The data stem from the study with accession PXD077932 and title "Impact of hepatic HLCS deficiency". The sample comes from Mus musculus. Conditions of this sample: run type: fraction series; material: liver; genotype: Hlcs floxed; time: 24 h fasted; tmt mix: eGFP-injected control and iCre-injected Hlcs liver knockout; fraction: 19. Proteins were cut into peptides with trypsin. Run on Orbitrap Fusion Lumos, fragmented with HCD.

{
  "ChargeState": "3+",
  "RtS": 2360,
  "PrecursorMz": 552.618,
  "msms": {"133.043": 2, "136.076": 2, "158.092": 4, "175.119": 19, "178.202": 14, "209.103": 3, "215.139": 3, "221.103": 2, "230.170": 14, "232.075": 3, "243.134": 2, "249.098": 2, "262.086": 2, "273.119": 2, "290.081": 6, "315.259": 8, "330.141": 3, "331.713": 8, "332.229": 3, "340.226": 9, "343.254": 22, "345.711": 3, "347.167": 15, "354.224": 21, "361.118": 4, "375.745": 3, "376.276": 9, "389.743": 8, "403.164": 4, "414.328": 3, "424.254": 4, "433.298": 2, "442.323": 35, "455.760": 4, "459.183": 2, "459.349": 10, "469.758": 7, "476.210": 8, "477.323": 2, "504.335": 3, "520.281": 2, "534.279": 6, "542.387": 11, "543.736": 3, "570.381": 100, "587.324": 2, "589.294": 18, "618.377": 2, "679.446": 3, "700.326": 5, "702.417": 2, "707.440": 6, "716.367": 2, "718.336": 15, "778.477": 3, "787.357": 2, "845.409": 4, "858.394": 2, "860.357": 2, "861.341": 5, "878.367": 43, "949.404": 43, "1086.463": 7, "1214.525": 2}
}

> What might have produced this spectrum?
[+229.1629]-IVQHAC[+57.0215]ELEGDR
Certainty: confident
Other possibilities: none close

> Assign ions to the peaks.
imm C(cam) (133.04), y1-NH3 (158.09), y1 (175.12), internal HA (209.10), internal EL-CO (215.14), cleaved tag (230.17), internal AC[+57.0215] (232.08), internal EL (243.13), internal C[+57.0215]E-CO (262.09), y2-NH3 (273.12), internal C[+57.0215]E (290.08), a1 (315.26), y3-NH3 (330.14), b1 (343.25), b4-NH3++ (345.71), y3 (347.17), b4++ (354.22), internal AC[+57.0215]E (361.12), b5++ (389.74), internal C[+57.0215]EL (403.16), a2 (414.33), b2 (442.32), y4-NH3 (459.18), b6++ (469.76), y4 (476.21), b7++ (534.28), a3 (542.39), y9++ (543.74), b3 (570.38), y5 (589.29), a4 (679.45), y6-H2O (700.33), b4 (707.44), y6 (718.34), b5 (778.48), y7-H2O (860.36), y7-NH3 (861.34), y7 (878.37), y8 (949.40), y9 (1086.46), y10 (1214.53)

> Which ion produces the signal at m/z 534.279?
The peak at m/z 534.279 belongs to b7++, i.e. the first 7 residues (IVQHACE), charge 2+.

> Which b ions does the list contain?
b1, b2, b3, b4, b5, b6 and b7.